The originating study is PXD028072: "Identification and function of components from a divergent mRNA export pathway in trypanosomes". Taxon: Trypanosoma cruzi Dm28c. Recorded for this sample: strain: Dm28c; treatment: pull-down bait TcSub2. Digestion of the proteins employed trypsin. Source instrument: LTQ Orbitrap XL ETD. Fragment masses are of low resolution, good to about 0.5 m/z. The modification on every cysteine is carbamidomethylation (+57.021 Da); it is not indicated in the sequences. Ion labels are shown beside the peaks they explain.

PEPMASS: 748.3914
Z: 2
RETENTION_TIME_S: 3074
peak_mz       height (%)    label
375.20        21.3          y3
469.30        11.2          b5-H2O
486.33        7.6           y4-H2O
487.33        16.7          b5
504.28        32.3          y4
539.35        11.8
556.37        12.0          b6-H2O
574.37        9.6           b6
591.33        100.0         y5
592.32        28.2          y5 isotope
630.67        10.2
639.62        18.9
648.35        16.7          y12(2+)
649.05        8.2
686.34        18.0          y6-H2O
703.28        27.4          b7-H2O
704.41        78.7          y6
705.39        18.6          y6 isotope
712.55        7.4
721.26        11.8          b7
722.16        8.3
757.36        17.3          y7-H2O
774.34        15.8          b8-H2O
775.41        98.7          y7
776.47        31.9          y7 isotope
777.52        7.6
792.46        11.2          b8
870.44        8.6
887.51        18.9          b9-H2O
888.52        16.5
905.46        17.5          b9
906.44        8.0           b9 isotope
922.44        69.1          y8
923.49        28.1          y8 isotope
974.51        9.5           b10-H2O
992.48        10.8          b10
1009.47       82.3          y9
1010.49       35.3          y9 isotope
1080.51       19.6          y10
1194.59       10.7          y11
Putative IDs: {"SLTNASFALSETVR": "secure, 99%"}
Modified residues: none | Elemental formula: C64H106N18O23 | Calculated mass: 1494.7678 Da | Precursor error: +0.3 ppm | Explained intensity: 90% | Precursor neutral mass: 1494.768 Da